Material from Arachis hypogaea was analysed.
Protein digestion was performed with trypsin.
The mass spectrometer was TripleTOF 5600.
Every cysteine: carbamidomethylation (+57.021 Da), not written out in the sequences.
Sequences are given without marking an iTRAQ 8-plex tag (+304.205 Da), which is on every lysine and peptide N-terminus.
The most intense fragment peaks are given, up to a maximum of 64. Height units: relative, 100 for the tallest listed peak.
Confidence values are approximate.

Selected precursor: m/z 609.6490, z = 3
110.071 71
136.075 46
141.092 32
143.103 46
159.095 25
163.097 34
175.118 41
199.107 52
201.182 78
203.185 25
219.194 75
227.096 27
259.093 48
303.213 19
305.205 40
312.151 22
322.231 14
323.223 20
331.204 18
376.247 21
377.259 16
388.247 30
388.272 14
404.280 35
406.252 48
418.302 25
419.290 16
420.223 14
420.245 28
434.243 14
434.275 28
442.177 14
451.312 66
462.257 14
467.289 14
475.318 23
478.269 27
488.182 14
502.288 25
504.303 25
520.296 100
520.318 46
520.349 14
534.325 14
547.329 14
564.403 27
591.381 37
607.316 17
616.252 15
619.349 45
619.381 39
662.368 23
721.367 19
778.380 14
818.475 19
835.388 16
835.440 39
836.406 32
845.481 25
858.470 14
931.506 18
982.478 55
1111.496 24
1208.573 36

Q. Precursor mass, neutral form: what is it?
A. It is 1825.925 Da, since (m/z − 1.00728) × 3 gives that value.

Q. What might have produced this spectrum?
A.
  TNVPEFGGNEFGVR [99%]

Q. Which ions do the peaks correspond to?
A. 175.12 (y1), 331.20 (y3), 478.27 (y4), 607.32 (y5), 721.37 (y6), 778.38 (y7), 982.48 (y9), 1111.50 (y10), 1208.57 (y11), 520.30 (b2), 619.38 (b3), 845.48 (b5), 502.29 (b2-H2O), 591.38 (a3)

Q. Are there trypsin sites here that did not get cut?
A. No missed cleavages.

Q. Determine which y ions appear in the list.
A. y1, y3, y4, y5, y6, y7, y9, y10 and y11.

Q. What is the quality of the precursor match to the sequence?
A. Since the calculated m/z is 609.6495, the error works out to -0.8 ppm.